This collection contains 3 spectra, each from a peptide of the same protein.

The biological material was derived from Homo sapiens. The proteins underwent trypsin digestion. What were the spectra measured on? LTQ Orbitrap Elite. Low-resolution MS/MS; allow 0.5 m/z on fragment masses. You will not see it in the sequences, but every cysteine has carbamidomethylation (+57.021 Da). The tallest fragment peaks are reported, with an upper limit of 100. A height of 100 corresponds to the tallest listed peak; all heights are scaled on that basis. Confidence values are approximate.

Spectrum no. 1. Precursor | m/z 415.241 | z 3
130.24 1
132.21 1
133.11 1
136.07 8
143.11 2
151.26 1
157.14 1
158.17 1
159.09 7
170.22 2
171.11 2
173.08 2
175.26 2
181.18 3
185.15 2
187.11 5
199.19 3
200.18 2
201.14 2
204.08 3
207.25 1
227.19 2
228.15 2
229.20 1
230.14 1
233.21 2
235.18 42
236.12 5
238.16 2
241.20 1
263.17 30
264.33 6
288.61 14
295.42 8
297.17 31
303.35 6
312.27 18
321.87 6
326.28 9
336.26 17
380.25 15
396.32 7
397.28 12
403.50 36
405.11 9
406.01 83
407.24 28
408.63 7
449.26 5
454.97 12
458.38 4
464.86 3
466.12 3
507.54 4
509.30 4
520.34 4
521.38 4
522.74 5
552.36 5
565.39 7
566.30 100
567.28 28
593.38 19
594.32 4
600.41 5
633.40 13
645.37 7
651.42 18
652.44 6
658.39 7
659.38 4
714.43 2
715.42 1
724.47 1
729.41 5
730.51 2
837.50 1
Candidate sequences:
1. IIHTSVWAGQK[Label:2H(4)], very high
Labelled peaks: 159.09 -> imm W; 199.19 -> a2; 227.19 -> b2; 297.17 -> y5^2; 326.28 -> b6^2; 336.26 -> y3; 454.97 -> b8^2; 509.30 -> y9^2; 552.36 -> b5; 566.30 -> y10^2; 593.38 -> y5; 594.32 -> y5 13C; 633.40 -> b6-H2O; 651.42 -> b6; 652.44 -> b6 13C

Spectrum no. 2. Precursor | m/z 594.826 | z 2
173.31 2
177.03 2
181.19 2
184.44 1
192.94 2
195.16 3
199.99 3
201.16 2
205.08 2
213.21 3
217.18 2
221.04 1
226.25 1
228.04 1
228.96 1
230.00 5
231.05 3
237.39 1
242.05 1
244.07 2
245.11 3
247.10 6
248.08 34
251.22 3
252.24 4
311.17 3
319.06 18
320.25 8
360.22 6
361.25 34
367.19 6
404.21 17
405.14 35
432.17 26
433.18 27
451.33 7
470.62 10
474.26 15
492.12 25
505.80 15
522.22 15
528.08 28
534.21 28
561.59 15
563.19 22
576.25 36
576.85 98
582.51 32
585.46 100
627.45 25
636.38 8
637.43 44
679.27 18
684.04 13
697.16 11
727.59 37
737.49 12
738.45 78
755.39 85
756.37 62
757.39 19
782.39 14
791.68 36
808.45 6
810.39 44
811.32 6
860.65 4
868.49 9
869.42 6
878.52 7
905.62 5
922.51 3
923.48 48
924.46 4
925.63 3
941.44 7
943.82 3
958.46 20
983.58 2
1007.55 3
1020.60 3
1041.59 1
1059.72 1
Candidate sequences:
1. ETGYTYILPK[Label:2H(4)], very high
Labelled peaks: 213.21 -> b2-H2O; 248.08 -> y2; 319.06 -> y5^2; 361.25 -> y3; 433.18 -> b4-H2O; 474.26 -> y4; 534.21 -> b5-H2O; 585.46 -> p-H2O^2; 637.43 -> y5; 697.16 -> b6-H2O; 738.45 -> y6; 810.39 -> b7-H2O; 811.32 -> b7-H2O 13C; 923.48 -> b8-H2O; 941.44 -> b8; 958.46 -> y8; 1020.60 -> b9-H2O; 1041.59 -> y9-H2O

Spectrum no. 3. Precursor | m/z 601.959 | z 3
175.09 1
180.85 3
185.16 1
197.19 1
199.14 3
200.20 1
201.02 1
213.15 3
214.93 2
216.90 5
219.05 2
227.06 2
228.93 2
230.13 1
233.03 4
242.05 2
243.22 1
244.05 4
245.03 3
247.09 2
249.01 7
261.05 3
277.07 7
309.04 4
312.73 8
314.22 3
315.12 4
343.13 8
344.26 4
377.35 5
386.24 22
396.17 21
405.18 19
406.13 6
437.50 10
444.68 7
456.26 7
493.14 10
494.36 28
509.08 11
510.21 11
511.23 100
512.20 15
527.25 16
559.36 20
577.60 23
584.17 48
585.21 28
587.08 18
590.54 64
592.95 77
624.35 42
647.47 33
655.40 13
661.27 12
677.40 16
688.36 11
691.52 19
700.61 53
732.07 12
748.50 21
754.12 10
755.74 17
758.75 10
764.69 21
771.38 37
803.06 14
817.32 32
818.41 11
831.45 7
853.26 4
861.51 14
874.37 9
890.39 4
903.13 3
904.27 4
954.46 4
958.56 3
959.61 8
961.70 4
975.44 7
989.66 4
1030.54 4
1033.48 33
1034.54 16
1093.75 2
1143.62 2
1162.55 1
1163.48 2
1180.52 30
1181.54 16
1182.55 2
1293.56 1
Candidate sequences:
1. YIQPWESEFIDSQR[Label:13C(6)], very high
Labelled peaks: 277.07 -> b2; 309.04 -> y2; 312.73 -> y5^2; 386.24 -> y6^2; 396.17 -> y3; 405.18 -> b3; 406.13 -> b3 13C; 493.14 -> y4-H2O; 494.36 -> y8^2; 511.23 -> y4; 512.20 -> y4 13C; 590.54 -> b9^2; 624.35 -> y5; 647.47 -> b10^2; 688.36 -> b5; 691.52 -> y11-H2O^2; 700.61 -> y11^2; 748.50 -> b12^2; 764.69 -> y12^2; 771.38 -> y6; 817.32 -> b6; 818.41 -> b6 13C; 904.27 -> b7; 1033.48 -> b8; 1034.54 -> b8 13C; 1180.52 -> b9; 1181.54 -> b9 13C; 1293.56 -> b10

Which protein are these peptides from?
Pre-mRNA-processing-splicing factor 8 (PRPF8, Q6P2Q9).